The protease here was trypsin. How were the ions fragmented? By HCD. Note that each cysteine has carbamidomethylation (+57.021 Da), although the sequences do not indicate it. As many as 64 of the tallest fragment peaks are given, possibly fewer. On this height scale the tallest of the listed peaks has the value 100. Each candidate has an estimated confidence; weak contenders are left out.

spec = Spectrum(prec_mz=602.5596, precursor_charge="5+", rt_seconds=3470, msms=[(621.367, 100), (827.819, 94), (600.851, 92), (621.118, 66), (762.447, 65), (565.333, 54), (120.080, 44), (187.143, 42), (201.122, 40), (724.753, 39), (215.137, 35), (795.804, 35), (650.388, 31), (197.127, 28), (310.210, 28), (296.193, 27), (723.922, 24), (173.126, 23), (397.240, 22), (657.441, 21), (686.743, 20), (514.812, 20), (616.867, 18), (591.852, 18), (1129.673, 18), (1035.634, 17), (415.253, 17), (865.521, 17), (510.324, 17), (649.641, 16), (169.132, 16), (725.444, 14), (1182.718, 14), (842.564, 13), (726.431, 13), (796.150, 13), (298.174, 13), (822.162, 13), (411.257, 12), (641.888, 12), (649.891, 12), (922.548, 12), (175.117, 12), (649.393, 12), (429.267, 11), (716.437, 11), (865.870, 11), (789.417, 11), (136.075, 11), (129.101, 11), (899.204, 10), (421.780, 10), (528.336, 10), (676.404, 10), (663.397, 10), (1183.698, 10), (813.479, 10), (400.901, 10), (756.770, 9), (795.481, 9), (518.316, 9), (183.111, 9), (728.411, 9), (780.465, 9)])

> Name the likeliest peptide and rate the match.
VTLTLPVLNAARTVIFVATGEGKAAVLKR
Confidence in the match: 0.99
Not ruled out: n/a

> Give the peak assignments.
m/z 827.819: y24 3+
m/z 600.851: y12 2+
m/z 762.447: y22 3+
m/z 565.333: y11 2+
m/z 120.080: imm. F
m/z 187.143: int TL-CO
m/z 201.122: b2
m/z 724.753: y21 3+
m/z 215.137: int TL
m/z 650.388: y13 2+
m/z 197.127: int PV
m/z 310.210: int LPV
m/z 296.193: b3-H2O
m/z 723.922: y14 2+
m/z 173.126: a2
m/z 397.240: b4-H2O
m/z 657.441: y6
m/z 686.743: y20 3+
m/z 514.812: y10 2+
m/z 616.867: b12-NH3 2+
m/z 591.852: y12-H2O 2+
m/z 1129.673: y11
m/z 415.253: b4
m/z 865.521: y25 3+
m/z 510.324: b5-H2O
m/z 169.132: int PV-CO
m/z 725.444: b14 2+
m/z 1182.718: y12-H2O
m/z 842.564: y8
m/z 411.257: int TLPV
m/z 641.888: y13-NH3 2+
m/z 175.117: y1
m/z 429.267: int TLTL
m/z 716.437: b14-H2O 2+
m/z 899.204: y26 3+
m/z 421.780: y8 2+
m/z 528.336: b5
m/z 1183.698: y12-NH3
m/z 400.901: y12 3+
m/z 795.481: y23 3+
m/z 183.111: b2-H2O
m/z 780.465: y15 2+